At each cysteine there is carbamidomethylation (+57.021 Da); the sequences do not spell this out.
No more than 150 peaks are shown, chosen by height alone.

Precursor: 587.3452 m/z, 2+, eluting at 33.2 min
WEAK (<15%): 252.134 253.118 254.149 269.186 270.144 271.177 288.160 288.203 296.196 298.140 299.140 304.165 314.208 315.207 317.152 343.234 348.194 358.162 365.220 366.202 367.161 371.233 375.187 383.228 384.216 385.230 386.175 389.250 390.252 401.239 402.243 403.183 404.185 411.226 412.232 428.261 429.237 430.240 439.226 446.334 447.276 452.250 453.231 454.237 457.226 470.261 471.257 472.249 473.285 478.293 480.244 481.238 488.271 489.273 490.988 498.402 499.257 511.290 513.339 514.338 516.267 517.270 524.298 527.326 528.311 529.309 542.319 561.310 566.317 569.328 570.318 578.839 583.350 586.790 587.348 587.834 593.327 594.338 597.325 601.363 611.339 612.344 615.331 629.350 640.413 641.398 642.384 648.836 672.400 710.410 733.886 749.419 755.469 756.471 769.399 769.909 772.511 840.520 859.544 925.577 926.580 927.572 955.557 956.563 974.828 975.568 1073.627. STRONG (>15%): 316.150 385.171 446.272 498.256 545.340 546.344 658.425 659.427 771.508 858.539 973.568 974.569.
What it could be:
* SLDSLLVGTLR (prob. 99%)
Modifications: none; Molecular formula: C51H92N14O17; Precursor error: -0.5 ppm; From protein: Transcriptional regulator, AsnC family (MXAN_0213, Q1DFS8); Location: 115-125; Species: Myxococcus xanthus; Observed mass: 1172.676 Da; Stretches of unproven order: S1-L2, L10-R11
Peak identities: y2-NH3 271.177, y2 288.203, internal SLL-H2O 296.196, b3-H2O 298.140, b3-H2O isotope 299.140, internal SLL 314.208, b3 316.150, b3 isotope 317.152, a4 375.187, b4-H2O 385.171, b4-H2O isotope 386.175, y3 389.250, y3 isotope 390.252, b4 403.183, b4 isotope 404.185, y4-H2O 428.261, internal LDSL 429.237, internal LDSL isotope 430.240, y4 446.272, y4 isotope 447.276, a5 488.271, a5 isotope 489.273, b5-H2O 498.256, b5-H2O isotope 499.257, b5 516.267, b5 isotope 517.270, y5-H2O 527.326, y5-NH3 528.311, y5-NH3 isotope 529.309, y5 545.340, y5 isotope 546.344, prec++ 587.348, b6-H2O 611.339, b6-H2O isotope 612.344, b6 629.350, y6-H2O 640.413, y6-NH3 641.398, y6 658.425, y6 isotope 659.427, b7-H2O 710.410, y7 771.508, y7 isotope 772.511, y8 858.539, y8 isotope 859.544, y9-H2O 955.557, y9-H2O isotope 956.563, y9 973.568, y9 isotope 974.569, y9 2nd isotope 975.568
Apparently also in the isolation window: VFGIIEPVLGK (2+), giving b3 304.165, y5 513.339, y6 642.384, y7 755.469, y9 925.577

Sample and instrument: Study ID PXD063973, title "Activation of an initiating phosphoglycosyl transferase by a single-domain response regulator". Organism: Myxococcus xanthus DK 1622. Cells grown exponentially in 1% CTT broth; whole-cell SLS lysis, trypsin digest and DIA, or biotin labelling, streptavidin pull-down and on-bead digest with DDA; nanoLC C18, Orbitrap Exploris 480, HCD. Sample conditions: strain: DK1622 background; material: cells. The peptides result from digestion with trypsin. The spectra come from Orbitrap Exploris 480, and fragmentation was by HCD.